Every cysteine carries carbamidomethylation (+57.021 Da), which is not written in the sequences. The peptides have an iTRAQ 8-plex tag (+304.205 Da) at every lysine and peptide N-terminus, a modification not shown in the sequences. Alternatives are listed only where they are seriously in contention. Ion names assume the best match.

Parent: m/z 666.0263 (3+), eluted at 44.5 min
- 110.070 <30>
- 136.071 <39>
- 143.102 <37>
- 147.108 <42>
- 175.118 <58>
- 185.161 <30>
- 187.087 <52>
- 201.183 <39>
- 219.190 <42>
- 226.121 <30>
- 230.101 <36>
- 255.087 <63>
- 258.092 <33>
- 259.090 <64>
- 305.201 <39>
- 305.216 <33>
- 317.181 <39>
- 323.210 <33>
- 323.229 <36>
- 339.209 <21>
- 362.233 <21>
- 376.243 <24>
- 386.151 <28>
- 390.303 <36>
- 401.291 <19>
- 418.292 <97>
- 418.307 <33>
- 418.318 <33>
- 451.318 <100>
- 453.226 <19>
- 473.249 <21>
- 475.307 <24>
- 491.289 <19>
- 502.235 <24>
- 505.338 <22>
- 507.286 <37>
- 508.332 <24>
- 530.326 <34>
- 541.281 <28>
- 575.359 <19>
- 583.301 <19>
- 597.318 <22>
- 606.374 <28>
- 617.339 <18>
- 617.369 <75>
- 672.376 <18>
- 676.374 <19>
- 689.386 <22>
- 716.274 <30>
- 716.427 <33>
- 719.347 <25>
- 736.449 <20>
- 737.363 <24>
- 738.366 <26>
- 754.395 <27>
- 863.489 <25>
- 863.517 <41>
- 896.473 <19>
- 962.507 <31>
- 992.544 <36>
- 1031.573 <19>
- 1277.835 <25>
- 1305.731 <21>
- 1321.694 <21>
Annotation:
175.118 y1
386.151 int PCQ
390.303 a1
401.291 y3
418.292 b1
530.326 y4
597.318 y10++
617.369 y5
716.427 y6
863.489 y7
992.544 y8
1321.694 y11
Interpretation: IPCQSNEFVSELLR (confidence 0.99)
Molecular formula: C80[13C]7H142N23[15N]O27S
Monoisotopic mass: 1995.0402 Da
Mass error: +8.4 ppm
Explained intensity: 23%
Cleavages seen: 10 of 13
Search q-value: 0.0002

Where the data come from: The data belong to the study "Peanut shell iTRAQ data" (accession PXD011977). Species: Arachis hypogaea. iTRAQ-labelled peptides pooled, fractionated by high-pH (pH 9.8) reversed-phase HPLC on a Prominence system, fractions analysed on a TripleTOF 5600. Experimental condition: run type: fraction series; material: shell; extract: high-pH reversed-phase peptide fraction; itraq channels: mixed treatment conditions. Protease used: trypsin. MS used: TripleTOF 5600.